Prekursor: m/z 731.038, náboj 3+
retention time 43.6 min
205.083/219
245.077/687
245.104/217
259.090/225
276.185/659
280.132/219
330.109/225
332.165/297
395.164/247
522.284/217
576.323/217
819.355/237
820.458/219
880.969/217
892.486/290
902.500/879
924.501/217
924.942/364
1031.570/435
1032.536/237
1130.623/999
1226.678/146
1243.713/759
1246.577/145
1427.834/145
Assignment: EDVSGEM(ox)ALLVEGLGVGKDTR - good
Formula: C91H155N25O35S | Calculated mass: 2190.0838 Da | Explained intensity: 61% | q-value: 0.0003 | Observed mass: 2190.092 Da
Peaks accounted for:
ion	m/z
y5	576.323
y9	902.500
y10 +E	1031.570
y11 +V	1130.623
y12 +L	1243.713
y14 +AL	1427.834
y17 2+ +GEM(ox)	880.969
y18 2+ +S	924.501
b2 +ED	245.077
y12-NH3	1226.678
b18-NH3 2+	892.486
int M(ox)AL	332.165

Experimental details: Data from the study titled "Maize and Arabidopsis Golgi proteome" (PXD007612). Species listed for the study: Arabidopsis thaliana and Zea mays. Proteolytic enzyme: trypsin. Analysis was carried out on TripleTOF 5600.